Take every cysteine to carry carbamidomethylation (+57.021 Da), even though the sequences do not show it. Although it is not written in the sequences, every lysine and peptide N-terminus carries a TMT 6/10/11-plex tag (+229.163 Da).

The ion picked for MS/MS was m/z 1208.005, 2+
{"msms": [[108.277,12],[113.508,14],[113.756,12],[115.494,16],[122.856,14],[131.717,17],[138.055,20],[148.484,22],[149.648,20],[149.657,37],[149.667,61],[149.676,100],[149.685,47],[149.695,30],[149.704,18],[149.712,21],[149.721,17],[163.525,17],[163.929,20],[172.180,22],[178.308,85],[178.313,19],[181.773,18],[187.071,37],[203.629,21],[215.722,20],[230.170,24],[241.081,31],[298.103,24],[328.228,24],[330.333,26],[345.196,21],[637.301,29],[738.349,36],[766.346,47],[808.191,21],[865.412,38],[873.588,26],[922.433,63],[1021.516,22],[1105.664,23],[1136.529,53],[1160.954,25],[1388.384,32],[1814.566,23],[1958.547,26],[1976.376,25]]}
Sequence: DYEEVGVDSVEGEGEEEGEE
How sure: very likely
PTMs: only the fixed ones
Formula: C96[13C]4H148N21[15N]O47
Matched intensity: 23%
Backbone bonds with an ion: 6 of 19
Measured neutral mass: 2413.995 Da
Residues the ladder does not order: Y2-E3, V7-D8, S9-E20
Fragment ions: 230.17 (whole tag); 345.20 (b1); 637.30 (b3); 738.35 (a4); 766.35 (b4); 865.41 (b5); 922.43 (b6); 1136.53 (b8)

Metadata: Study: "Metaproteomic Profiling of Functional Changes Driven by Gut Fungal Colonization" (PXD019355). The sample under study is from Mus musculus. Conditions of this sample: material: jejunal tissue. The digestion used trypsin. The fragmentation method was HCD, and the measurements were made on Orbitrap Fusion Lumos.